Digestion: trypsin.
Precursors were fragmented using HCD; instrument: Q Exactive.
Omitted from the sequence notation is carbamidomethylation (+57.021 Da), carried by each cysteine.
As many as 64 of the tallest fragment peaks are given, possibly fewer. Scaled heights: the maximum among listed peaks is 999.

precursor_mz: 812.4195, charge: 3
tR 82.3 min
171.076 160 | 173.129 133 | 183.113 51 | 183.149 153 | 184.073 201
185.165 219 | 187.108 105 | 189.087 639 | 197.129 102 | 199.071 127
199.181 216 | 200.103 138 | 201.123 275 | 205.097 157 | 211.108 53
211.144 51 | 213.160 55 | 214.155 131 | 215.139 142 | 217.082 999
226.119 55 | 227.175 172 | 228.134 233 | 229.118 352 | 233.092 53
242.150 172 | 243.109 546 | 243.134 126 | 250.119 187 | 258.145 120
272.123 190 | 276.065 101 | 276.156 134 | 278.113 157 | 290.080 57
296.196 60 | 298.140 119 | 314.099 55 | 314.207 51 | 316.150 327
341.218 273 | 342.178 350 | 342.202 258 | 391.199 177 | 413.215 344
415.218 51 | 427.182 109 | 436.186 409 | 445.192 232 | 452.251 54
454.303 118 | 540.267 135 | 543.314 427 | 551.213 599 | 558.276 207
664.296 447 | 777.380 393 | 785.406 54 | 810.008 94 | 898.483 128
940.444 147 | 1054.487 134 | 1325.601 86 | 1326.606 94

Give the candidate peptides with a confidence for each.
#1 SEVELVQLLVDGVNYLIDCEK - 99%

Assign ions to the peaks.
int LV-CO 185.165, a2 189.087, b2-H2O 199.071, int LL-CO 199.181, int EV-CO 201.123, int EV-H2O 211.108, int LV 213.160, int QL-CO 214.155, int EL-CO 215.139, b2 217.082, int LL 227.175, int VQ 228.134, int EV 229.118, int QL 242.150, int EL 243.134, int NY-CO 250.119, y2-H2O 258.145, int VDG 272.123, int DC 276.065, y2 276.156, int NY 278.113, int CE 290.080, b3-H2O 298.140, b3 316.150, int LVQ 341.218, int VEL 342.202, int NYL 391.199, b4-H2O 427.182, y3 436.186, b4 445.192, int LVQL 454.303, b5-H2O 540.267, y4 551.213, b5 558.276, y5 664.296, y6 777.380, b7 785.406, b8 898.483, y7 940.444, y8 1054.487, y11 1325.601, y11 M+1 1326.606

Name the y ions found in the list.
y2, y3, y4, y5, y6, y7, y8 and y11.

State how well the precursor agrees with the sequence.
The m/z calculates to 812.4173, so the error is +2.7 ppm.